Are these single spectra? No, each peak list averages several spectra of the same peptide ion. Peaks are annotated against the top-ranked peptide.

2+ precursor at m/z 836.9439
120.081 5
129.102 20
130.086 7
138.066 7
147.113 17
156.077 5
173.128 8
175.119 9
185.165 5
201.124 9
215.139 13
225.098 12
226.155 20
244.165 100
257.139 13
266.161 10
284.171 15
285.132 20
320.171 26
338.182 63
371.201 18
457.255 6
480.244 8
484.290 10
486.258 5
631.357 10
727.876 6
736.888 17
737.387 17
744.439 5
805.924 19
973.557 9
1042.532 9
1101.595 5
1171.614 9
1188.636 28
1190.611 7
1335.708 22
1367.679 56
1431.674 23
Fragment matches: y1 +K (147.113), y2 +H (284.171), y3 +S (371.201), y4 +L (484.290), y5 +F (631.357), y6 +L (744.439), y8 +TQ (973.557), y9 +Q (1101.595), y10 +S (1188.636), y11 +F (1335.708), y12(2+) +H (736.888), b2 +SL (201.124), b3 +H (338.182), b9 (1042.532), y1-H2O (129.102), y1-NH3 (130.086), y2-H2O (266.161), y12-H2O(2+) (727.876), b3-H2O (320.171), a2 (173.128), internal SH (225.098), internal HF-CO (257.139), internal HF (285.132), immonium F (120.081), y12(2+) 13C (737.387)
Leading candidate: SLHFSQTQLFLSHK (99%)
Chemical formula: C77H117N21O21; Calculated mass: 1671.8733 Da; Explained intensity: 57%; Backbone bonds with an ion: 11 of 13

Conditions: Species: Escherichia coli. Precursor fragmentation: HCD.